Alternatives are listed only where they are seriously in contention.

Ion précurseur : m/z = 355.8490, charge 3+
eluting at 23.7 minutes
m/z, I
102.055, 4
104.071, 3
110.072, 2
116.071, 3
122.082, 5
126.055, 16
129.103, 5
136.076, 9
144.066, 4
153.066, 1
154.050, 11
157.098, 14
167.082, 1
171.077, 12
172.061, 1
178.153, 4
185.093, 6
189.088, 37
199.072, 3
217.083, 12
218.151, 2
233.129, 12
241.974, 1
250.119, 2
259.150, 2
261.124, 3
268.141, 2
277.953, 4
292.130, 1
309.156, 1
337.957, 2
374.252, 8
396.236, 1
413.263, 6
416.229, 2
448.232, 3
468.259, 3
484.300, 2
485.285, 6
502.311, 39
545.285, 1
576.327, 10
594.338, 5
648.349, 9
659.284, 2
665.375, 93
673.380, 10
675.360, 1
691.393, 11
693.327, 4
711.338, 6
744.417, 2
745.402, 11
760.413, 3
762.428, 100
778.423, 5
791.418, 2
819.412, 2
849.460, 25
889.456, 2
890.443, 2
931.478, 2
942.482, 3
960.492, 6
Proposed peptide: SESPYQRKA (0.99)
Modifications: none
Chemical formula: C45H72N14O16
Source protein: Importin-4 (IPO4, Q8TEX9)
Residues: 363-371
Protein's organism: Homo sapiens
Peak assignments: 102.055: E immonium; 136.076: Y immonium; 157.098: SP-CO internal; 167.082: SP-H2O internal; 185.093: SP internal; 189.088: a2; 199.072: b2-H2O; 217.083: b2; 218.151: y2; 233.129: PY-CO internal; 261.124: PY internal; 292.130: YQ internal; 374.252: y3; 413.263: QRK internal; 416.229: y7-H2O^2+; 448.232: YQR internal; 484.300: y4-H2O; 485.285: y4-NH3; 502.311: y4; 545.285: PYQR internal; 576.327: YQRK internal; 648.349: y5-NH3; 665.375: y5; 673.380: PYQRK internal; 745.402: y6-NH3; 762.428: y6; 849.460: y7; 960.492: y8-H2O

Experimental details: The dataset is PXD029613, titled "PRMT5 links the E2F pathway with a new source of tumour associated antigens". The specimen is from Homo sapiens. Sample conditions: strain: HCT116; material: colon cancer cells. Protease treatment was omitted before the peptides were measured. MS used: Orbitrap Fusion Lumos.